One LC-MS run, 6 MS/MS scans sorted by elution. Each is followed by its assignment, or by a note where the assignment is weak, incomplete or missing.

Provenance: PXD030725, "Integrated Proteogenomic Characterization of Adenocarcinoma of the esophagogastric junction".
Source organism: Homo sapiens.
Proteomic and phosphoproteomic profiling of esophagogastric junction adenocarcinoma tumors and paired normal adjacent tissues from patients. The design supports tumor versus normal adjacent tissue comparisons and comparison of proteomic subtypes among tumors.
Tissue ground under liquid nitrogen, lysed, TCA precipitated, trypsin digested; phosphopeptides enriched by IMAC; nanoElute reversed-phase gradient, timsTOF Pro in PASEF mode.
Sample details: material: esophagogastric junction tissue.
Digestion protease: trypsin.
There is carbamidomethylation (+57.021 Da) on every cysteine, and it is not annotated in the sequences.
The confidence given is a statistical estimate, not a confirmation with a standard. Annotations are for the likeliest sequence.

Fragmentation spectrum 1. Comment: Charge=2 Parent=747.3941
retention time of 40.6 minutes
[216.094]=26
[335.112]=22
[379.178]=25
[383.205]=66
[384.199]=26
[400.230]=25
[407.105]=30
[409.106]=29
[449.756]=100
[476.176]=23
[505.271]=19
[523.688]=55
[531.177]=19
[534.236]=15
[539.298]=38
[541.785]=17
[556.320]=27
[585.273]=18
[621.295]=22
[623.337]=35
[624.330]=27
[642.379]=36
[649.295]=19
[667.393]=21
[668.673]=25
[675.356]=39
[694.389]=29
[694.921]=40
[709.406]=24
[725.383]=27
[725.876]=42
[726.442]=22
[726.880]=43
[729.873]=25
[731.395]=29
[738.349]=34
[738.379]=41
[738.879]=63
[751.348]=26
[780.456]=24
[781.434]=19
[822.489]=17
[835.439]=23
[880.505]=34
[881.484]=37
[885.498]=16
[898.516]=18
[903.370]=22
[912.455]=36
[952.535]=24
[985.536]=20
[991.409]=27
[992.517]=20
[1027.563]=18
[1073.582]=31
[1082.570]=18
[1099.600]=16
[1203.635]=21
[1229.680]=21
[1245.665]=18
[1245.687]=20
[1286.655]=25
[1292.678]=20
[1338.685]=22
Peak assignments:
383.205  y4-NH3+
400.230  y4+
539.298  y5-NH3+
623.337  y12++
709.406  y7-NH3+
726.442  y7+
738.879  prec-NH3++
880.505  y9-H2O+
881.484  y9-NH3+
898.516  y9+
1027.563  y10+
1245.665  y12+
Hits: {"FTFAETAGLRPGAR": "good, 90%"}
Theoretical neutral mass: 1492.7787 Da
Bond coverage: 5 of 13
Protein match: Signal-induced proliferation-associated protein 1 (SIPA1, Q96FS4)
Organism: Homo sapiens
Observed mass: 1492.774 Da

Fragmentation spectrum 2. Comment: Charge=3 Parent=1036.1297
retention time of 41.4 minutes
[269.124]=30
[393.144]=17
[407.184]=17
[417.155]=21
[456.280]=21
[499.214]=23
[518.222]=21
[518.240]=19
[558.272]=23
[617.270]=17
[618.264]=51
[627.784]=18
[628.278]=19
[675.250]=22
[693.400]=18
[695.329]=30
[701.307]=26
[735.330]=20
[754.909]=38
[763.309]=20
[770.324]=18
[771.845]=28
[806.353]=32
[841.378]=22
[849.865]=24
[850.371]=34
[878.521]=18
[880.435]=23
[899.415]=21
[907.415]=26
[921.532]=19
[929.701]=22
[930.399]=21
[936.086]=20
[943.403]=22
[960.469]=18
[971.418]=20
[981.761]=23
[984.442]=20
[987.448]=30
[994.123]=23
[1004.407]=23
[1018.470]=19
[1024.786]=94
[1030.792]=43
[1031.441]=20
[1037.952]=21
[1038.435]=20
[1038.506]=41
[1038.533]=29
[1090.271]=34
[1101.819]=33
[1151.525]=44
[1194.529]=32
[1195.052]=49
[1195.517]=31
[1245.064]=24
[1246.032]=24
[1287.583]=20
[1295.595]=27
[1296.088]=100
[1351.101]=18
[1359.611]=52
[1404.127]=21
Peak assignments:
499.214  b5-H2O+
518.240  y10-NH3++
618.264  b6+
701.307  b7-H2O+
806.353  b8+
841.378  y16-NH3++
849.865  y16++
850.371  y16++ iso1
899.415  y17++
1004.407  b10-H2O+
1194.529  y23++
1245.064  y24++
1295.595  y25++
1351.101  y26-NH3++
1359.611  y26++
Hits: {"ETASQTTSSEISSVMVGETEASSSSQDKDK": "tentative, 60%"}
Observed mass: 3105.367 Da

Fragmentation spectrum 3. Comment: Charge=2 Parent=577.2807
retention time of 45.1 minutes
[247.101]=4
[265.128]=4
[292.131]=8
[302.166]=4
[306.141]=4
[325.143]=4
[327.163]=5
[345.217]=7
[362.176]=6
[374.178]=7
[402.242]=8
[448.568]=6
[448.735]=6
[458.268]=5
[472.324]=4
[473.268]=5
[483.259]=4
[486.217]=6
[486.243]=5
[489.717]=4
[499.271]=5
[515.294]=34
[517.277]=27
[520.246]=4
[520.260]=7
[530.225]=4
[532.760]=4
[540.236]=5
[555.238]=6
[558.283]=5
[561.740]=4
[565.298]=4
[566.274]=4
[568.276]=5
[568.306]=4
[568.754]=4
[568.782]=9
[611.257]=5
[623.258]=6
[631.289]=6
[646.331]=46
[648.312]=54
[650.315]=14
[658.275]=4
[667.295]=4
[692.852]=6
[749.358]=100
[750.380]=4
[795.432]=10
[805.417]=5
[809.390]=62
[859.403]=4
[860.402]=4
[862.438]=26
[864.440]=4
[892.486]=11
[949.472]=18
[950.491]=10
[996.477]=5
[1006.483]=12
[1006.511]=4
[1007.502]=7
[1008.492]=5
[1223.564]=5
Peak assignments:
292.131  b3+
402.242  y4+
499.271  y5-H2O+
517.277  y5+
568.276  prec-H2O++
568.782  prec-NH3++
631.289  y6-NH3+
648.312  y6+
749.358  y7+
862.438  y8+
949.472  y9+
1006.511  y10+
Hits: {"FGSLTMDGGLR": "firm, 99%"}
Theoretical neutral mass: 1152.5597 Da
Bond coverage: 7 of 10
Protein match: Serine/threonine-protein kinase TBK1 (TBK1, Q9UHD2)
Organism: Homo sapiens
Observed mass: 1152.547 Da

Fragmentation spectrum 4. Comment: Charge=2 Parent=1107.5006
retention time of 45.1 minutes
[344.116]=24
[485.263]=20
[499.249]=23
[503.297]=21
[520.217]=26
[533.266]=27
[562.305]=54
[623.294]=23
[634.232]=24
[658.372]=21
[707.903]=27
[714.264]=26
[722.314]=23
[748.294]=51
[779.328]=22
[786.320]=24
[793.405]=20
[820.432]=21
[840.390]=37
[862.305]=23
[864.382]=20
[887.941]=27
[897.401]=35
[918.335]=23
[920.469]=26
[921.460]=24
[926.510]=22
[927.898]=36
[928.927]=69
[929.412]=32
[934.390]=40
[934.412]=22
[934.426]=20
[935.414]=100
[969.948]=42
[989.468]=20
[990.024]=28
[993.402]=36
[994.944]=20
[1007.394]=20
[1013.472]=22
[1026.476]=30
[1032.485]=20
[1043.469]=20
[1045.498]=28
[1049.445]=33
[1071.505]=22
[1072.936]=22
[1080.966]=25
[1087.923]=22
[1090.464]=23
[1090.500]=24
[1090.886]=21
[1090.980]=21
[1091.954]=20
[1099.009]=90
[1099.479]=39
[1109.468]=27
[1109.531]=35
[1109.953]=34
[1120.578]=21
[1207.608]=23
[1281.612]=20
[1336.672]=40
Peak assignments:
748.294  b7+
862.305  b8-NH3+
918.335  b9-H2O+
920.469  y9+
1007.394  b10+
1099.009  prec-NH3++
1120.578  y11+
1207.608  y12+
Hits: {"EFGANDNMGASSITQETSLGGK": "tentative, 60%"}
Observed mass: 2212.987 Da

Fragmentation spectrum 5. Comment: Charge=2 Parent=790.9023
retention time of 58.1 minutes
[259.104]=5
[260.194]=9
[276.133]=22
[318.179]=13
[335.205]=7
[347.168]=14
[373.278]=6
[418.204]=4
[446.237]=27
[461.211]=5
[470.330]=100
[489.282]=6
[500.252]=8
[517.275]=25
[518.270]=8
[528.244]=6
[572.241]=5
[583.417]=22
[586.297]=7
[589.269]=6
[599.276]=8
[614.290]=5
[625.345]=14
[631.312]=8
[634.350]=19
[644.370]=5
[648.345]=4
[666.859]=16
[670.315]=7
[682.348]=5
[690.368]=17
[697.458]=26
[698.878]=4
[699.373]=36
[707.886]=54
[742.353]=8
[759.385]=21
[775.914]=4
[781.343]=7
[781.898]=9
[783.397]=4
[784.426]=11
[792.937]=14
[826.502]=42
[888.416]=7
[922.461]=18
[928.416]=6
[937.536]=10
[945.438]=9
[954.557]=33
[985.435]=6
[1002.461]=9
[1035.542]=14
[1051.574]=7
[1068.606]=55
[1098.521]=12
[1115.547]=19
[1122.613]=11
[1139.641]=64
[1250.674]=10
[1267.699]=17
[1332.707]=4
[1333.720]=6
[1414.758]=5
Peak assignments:
518.270  y8++
528.244  b5-H2O+
644.370  y5+
666.859  y11++
781.898  prec-H2O++
922.461  y7+
1035.542  y8+
1332.707  y11+
1333.720  y11+ iso1
Hits: {"M[Oxidation]TPTVLYDVQELR": "good, 90%"}
Theoretical neutral mass: 1579.7916 Da
Bond coverage: 4 of 12
Protein match: Annexin A4 (ANXA4, P09525)
Organism: Homo sapiens
Observed mass: 1579.790 Da

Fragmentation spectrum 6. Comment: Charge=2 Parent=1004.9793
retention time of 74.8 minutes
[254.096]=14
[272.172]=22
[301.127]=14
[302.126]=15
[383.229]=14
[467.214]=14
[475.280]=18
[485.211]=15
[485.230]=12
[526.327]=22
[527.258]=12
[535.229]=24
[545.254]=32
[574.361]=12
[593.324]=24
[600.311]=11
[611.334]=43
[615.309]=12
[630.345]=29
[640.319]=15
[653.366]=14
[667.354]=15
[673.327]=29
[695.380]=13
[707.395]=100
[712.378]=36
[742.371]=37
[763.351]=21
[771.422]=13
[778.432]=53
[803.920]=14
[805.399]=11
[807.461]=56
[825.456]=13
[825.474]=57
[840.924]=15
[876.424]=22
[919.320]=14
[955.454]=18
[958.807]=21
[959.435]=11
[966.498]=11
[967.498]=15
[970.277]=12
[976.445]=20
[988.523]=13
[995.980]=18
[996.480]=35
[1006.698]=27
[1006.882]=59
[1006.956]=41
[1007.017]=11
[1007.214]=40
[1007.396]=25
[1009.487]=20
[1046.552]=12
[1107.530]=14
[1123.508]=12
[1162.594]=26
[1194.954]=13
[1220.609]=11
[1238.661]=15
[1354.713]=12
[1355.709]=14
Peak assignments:
301.127  b2+
485.211  b4-H2O+
535.229  y5+
673.327  b6+
763.351  y7+
876.424  y8+
995.980  prec-H2O++
996.480  prec-NH3++
Hits: {"HYTTGLTLMDILDTDGDK": "good, 90%"}
Theoretical neutral mass: 2007.9459 Da
Bond coverage: 5 of 17
Protein match: Gasdermin-B (GSDMB, Q8TAX9)
Organism: Homo sapiens
Observed mass: 2007.944 Da